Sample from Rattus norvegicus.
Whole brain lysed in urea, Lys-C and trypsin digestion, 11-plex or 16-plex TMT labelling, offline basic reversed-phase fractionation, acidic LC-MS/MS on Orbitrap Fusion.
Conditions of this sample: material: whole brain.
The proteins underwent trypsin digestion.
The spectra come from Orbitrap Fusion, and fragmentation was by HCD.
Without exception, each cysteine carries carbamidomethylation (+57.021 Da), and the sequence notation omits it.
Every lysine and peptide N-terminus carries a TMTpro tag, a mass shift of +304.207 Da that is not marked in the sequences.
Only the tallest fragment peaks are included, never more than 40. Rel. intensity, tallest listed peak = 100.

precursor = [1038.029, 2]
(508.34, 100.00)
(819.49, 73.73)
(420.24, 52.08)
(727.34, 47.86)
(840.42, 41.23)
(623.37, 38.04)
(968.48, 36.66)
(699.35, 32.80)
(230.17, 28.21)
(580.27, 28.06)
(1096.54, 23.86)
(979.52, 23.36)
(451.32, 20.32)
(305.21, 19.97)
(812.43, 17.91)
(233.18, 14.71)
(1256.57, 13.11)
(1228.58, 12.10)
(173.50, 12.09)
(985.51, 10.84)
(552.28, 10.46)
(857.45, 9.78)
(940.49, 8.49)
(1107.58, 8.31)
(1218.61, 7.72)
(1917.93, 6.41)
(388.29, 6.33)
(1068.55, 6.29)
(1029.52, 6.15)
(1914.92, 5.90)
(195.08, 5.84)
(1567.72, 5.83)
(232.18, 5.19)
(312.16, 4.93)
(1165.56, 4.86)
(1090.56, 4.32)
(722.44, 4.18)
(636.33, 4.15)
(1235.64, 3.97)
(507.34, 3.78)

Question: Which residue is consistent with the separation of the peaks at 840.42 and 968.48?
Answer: The two peaks differ by 128.06; this matches glutamine (Q), residue mass 128.06.

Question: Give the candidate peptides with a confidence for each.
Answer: DCFLQQCPVDGK
Probability correct: 99%

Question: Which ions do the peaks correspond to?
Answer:
intact tag	305.21
internal PVD	312.16
b1+	420.24
y1+	451.32
y2+	508.34
a2+	552.28
b2+	580.27
y3+	623.37
a3+	699.35
y4+	722.44
b3+	727.34
a4+	812.43
y5+	819.49
b4+	840.42
a5+	940.49
b5+	968.48
y6+	979.52
parent-NH3++	1029.52
a6+	1068.55
y7-NH3+	1090.56
b6+	1096.54
y7+	1107.58
y8-NH3+	1218.61
a7+	1228.58
y8+	1235.64
b7+	1256.57
b10+	1567.72

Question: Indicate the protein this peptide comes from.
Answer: Adhesion G protein-coupled receptor B1 (Adgrb1, C0HL12), residues 509 to 520.

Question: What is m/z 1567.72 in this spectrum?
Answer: m/z 1567.72: b10+, the first 10 residues (DCFLQQCPVD), charge 1+.

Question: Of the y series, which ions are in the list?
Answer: y1, y2, y3, y4, y5, y6, y7 and y8.